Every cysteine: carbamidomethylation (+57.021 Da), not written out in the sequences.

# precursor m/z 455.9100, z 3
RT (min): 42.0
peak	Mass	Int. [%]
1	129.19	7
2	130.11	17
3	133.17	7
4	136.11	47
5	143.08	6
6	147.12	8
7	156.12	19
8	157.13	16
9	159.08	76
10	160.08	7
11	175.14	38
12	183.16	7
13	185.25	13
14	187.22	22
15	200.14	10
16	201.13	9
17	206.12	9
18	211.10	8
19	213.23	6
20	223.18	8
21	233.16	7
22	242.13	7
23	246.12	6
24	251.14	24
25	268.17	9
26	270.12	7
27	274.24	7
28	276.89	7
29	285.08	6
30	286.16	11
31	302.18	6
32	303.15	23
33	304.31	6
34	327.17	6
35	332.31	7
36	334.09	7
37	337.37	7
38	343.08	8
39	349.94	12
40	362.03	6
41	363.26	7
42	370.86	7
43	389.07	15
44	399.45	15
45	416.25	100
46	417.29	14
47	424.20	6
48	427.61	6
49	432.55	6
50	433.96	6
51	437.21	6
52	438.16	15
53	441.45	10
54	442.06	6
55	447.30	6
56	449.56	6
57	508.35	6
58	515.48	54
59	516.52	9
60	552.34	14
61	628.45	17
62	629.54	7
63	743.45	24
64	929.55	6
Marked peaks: 136.11 (Y immonium); 159.08 (W immonium); 175.14 (y1); 187.22 (b2); 286.16 (y2-NH3); 303.15 (y2); 416.25 (y3); 417.29 (y3 13C); 437.21 (b4); 515.48 (y4); 516.52 (y4 13C); 628.45 (y5); 629.54 (y5 13C); 743.45 (y6); 929.55 (y7)
Peptide candidates: {"SVYSWDIVIQR": "uncertain, 50%", "SVYSWDLVIQR": "uncertain, 50%"}
I/L variants: identical fragment masses.
Neutral mass: 1364.708 Da

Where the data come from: Origin (species): Arabidopsis thaliana. The study asks how CLE45 peptide signalling through the receptor kinase BAM3 regulates its downstream effector MAKR5 in Arabidopsis vascular development. MAKR5-GFP was immunoprecipitated from wild-type or bam3-2 backgrounds after mock or CLE45 treatment in three experiments (roots, seedlings, VISUAL-assay cotyledons). Interactors and MAKR5 phosphorylation were analysed by LC-MS/MS. The sample: treatment: mock; material: seedlings; time: 2 h treatment; extract: anti-GFP immunoprecipitate, MAKR5 gel band 60-100 kDa. Enzyme used for proteolysis: trypsin. Spectrometer: Orbitrap Fusion. Expect fragment mass errors of up to 0.5 m/z.